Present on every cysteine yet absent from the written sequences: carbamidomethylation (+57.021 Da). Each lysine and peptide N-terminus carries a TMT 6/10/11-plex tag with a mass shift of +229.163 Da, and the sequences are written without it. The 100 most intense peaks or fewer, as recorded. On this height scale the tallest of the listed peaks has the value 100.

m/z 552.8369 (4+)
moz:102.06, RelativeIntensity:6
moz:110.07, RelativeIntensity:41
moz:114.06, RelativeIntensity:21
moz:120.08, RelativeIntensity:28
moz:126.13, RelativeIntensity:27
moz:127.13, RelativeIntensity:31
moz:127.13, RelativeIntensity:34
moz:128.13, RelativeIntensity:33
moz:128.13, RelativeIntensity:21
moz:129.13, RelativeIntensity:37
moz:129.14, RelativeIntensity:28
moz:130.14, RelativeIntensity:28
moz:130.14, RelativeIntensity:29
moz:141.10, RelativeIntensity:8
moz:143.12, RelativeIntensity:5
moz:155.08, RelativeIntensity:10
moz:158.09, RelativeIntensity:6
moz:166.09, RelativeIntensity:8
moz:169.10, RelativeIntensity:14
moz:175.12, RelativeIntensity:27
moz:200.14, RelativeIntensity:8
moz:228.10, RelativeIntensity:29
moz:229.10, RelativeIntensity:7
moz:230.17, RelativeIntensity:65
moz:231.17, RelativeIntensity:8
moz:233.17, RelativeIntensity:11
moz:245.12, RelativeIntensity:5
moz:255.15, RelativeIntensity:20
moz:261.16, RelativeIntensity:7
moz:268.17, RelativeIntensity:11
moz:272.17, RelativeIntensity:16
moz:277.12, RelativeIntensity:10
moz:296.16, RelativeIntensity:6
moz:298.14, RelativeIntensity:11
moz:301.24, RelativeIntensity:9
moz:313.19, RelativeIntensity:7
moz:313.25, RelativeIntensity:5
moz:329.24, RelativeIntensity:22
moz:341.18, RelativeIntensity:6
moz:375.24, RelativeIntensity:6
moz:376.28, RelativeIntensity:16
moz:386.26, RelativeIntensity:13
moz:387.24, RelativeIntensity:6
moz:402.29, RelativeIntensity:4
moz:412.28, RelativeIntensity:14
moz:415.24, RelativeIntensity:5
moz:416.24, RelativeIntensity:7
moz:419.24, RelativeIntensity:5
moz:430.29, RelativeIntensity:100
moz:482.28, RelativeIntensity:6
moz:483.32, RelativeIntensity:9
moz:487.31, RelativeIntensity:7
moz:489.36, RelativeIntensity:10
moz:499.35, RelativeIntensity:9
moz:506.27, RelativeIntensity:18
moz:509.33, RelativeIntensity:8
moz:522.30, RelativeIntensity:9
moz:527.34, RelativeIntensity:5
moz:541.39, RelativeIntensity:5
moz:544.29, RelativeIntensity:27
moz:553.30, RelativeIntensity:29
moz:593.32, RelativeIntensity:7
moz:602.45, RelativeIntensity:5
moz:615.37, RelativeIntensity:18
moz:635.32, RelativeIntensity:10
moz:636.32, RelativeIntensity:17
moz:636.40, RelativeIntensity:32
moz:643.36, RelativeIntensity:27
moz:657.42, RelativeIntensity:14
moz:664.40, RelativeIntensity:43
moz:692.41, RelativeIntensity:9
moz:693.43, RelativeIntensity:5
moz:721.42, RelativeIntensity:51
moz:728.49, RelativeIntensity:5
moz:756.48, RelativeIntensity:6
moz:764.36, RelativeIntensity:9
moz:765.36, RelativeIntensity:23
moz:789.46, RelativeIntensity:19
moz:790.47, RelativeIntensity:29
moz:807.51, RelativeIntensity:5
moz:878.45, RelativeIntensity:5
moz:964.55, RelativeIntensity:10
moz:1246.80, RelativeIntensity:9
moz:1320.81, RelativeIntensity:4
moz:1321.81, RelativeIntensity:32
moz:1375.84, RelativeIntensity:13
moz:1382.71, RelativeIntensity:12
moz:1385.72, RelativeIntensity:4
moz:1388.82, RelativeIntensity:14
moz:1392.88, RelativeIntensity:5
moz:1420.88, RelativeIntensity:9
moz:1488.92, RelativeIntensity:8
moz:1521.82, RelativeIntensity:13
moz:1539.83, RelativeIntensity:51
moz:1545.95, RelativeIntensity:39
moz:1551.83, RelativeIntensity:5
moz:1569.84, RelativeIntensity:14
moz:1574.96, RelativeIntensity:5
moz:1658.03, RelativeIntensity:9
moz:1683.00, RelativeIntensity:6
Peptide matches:
1. VTPHGLEKVPGIFISR (very strong)
PTMs: only the fixed ones; Formula: C97[13C]8H172N24[15N]2O25; Calculated mass: 2207.3196 Da; Precursor error: -0.5 ppm; Matched intensity: 52%; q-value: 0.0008; Observed mass: 2207.318 Da; Stretches of unproven order: L6-E7, G11-I12, I14-S15
Ion assignments: {"102.06": "imm. E", "110.07": "imm. H", "120.08": "imm. F", "126.13": "tag reporter", "127.13": "tag reporter", "127.13": "tag reporter", "128.13": "tag reporter", "128.13": "tag reporter", "129.13": "tag reporter", "129.14": "tag reporter", "130.14": "tag reporter", "130.14": "tag reporter", "158.09": "y1-17", "175.12": "y1", "230.17": "cleaved tag", "231.17": "cleaved tag M+1", "245.12": "y2-17", "268.17": "internal PGI", "301.24": "a1", "329.24": "b1", "375.24": "y3", "402.29": "a2", "412.28": "b2-18", "415.24": "internal PGIF", "430.29": "b2", "482.28": "b7^2", "499.35": "a3", "509.33": "b3-18", "522.30": "y4", "527.34": "b3", "636.40": "a4", "657.42": "internal GLEK", "664.40": "b4", "692.41": "y6", "693.43": "a5", "721.42": "b5", "789.46": "y7", "1320.81": "b8"}

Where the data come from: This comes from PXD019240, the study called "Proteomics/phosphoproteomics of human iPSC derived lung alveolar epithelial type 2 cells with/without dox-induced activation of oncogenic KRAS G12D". The specimen is from Homo sapiens. Experimental condition: strain: iPSC line with NKX2-1 GFP and SFTPC tdTomato reporters; material: iPSC-derived alveolar epithelial type 2 cells; genotype: doxycycline-inducible KRAS G12D in AAVS1; extract: whole proteome; tmt mix: doxycycline vs vehicle. Enzyme used for proteolysis: trypsin. Which instrument? Q Exactive HF-X. Where isotope peaks gave a fragment's charge, it was converted to its singly charged m/z.